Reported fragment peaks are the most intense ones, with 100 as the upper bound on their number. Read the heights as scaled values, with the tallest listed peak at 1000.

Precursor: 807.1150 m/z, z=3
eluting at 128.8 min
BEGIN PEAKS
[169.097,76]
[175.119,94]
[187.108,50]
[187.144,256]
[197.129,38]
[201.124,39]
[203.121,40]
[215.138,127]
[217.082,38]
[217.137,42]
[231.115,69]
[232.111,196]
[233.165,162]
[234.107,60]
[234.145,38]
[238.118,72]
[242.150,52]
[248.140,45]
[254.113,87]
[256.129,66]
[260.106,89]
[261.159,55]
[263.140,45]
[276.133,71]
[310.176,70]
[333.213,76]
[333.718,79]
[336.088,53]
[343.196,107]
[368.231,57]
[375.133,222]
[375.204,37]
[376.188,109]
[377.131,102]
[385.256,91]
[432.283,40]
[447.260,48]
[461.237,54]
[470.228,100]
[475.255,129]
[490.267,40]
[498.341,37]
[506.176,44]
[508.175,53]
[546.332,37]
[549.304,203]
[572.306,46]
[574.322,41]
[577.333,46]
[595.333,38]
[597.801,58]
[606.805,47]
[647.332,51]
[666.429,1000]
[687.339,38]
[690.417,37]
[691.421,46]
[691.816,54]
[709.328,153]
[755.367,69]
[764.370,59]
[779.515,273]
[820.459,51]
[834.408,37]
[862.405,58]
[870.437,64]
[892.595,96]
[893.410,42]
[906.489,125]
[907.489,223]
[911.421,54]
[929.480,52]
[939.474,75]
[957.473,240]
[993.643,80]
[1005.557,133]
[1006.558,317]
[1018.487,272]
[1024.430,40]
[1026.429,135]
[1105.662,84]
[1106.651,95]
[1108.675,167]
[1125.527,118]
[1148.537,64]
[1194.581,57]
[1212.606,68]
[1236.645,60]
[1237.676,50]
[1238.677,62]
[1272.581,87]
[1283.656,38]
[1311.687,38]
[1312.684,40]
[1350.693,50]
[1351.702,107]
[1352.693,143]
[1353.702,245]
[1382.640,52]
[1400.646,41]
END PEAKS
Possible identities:
  ARPAAQSSTSPASVDTLLPALPLR (99%)
Modified residues: none
Elemental formula: C105H179N31O34
Error: +0.0 ppm
Intensity explained: 33%
Bond coverage: 12 of 23
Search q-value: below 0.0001
Organism: Mus musculus
What each peak is:
| m/z | ion |
|---|---|
| 175.119 | y1 |
| 385.256 | y3 |
| 498.341 | y4 |
| 666.429 | y6 |
| 333.718 | y6^2+ |
| 779.515 | y7 |
| 892.595 | y8 |
| 993.643 | y9 |
| 1108.675 | y10 |
| 595.333 | b6 |
| 870.437 | b9 |
| 957.473 | b10 |
| 1212.606 | b13 |
| 606.805 | b13^2+ |
| 764.370 | b16^2+ |
| 368.231 | y3-NH3 |
| 546.332 | y10-NH3^2+ |
| 939.474 | b10-H2O |
| 470.228 | b10-H2O^2+ |
| 1194.581 | b13-H2O |
| 597.801 | b13-H2O^2+ |
| 647.332 | b14-H2O^2+ |
| 755.367 | b16-H2O^2+ |
| 929.480 | a10 |
| 238.118 | internal SPA-H2O |
| 256.129 | internal SPA |

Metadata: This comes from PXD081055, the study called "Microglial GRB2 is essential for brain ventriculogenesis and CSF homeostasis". Species of origin: Mus musculus. Sample details: material: whole brain; genotype: wild type (Grb2 fl/fl control). Digestion: trypsin. Mass spectrometer Q Exactive Plus, fragmentation HCD.